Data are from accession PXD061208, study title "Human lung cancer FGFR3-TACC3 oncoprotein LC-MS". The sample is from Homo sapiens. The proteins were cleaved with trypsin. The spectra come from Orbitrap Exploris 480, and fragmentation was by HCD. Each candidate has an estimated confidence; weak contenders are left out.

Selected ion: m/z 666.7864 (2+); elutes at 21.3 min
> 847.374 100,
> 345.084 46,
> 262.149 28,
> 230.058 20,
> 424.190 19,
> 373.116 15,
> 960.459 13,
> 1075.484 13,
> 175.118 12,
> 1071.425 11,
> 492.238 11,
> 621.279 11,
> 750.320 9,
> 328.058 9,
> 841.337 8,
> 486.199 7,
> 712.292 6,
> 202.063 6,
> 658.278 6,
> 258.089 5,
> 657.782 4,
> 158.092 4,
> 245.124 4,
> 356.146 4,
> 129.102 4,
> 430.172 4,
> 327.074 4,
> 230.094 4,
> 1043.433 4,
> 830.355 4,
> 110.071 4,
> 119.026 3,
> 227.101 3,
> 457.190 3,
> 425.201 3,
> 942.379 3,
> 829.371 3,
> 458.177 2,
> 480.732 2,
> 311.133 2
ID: unassigned
Observed mass: 1331.558 Da